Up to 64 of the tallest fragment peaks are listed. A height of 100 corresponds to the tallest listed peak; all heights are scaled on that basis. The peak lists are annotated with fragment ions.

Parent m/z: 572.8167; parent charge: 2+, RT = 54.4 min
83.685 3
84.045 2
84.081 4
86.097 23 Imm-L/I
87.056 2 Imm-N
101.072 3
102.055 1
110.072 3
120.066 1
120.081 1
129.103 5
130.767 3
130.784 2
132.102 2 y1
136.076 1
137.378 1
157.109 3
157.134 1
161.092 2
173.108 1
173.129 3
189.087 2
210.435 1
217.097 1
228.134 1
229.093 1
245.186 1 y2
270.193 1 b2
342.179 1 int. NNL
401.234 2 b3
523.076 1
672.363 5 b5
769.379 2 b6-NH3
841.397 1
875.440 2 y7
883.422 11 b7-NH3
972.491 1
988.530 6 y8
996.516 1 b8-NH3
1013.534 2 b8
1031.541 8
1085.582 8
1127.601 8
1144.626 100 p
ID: RLMRDNNLL
Certainty: 99%
Theoretical neutral mass: 1143.6183 Da | Precursor mass error: +0.5 ppm | Cleavages seen: 6 of 8 | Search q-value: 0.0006 | Protein match: E3 ubiquitin-protein ligase RLIM (RLIM, Q9NVW2) | Protein's organism: Homo sapiens | Measured neutral mass: 1143.619 Da

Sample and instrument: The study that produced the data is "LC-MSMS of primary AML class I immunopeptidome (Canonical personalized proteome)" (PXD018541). Species of origin: Homo sapiens. Sample details: material: leukemic blasts; clinical group: acute myeloid leukemia; extract: MHC class I peptides. Was there a digestion step? No, the peptides were measured without protease treatment. Acquired on Q Exactive HF.